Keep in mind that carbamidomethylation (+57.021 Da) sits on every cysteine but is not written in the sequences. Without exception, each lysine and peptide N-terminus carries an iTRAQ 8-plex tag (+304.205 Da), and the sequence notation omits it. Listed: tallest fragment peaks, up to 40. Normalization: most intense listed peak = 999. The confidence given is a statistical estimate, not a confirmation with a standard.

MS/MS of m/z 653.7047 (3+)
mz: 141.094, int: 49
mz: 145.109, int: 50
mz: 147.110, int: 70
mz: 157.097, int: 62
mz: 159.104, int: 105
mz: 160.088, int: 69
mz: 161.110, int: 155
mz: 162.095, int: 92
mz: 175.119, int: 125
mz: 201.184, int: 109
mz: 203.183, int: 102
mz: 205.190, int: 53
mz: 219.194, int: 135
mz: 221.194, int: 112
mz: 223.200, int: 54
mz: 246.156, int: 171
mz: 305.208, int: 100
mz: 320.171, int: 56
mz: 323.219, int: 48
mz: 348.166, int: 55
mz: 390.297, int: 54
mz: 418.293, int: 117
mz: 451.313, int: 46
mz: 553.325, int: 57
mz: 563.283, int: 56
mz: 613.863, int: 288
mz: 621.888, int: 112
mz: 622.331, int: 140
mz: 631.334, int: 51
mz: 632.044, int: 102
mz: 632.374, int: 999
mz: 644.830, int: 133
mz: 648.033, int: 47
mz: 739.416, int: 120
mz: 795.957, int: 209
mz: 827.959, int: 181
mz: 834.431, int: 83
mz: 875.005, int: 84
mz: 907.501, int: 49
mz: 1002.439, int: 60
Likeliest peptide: IM(ox)KQSALTSEAR (prob. 90%)
Theoretical neutral mass: 1958.1080 Da
Error: -8.0 ppm
Intensity explained: 34%
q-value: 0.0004
Protein match: ATP-dependent clp protease ATP-binding subunit (clpC, A0A6B9XNB8)
Species: Phaeodactylum tricornutum
Labelled peaks: 175.12 -> y1, 246.16 -> y2, 418.29 -> b1, 563.28 -> y5, 632.37 -> prec-CH4SO+++, 648.03 -> prec-NH3+++, 834.43 -> y8

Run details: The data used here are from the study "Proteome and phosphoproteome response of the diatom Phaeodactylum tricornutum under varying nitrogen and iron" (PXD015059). The sample is from Phaeodactylum tricornutum. Recorded for this sample: material: cells. Peptides were produced with trypsin as the protease. Instrument used: LTQ Orbitrap Velos.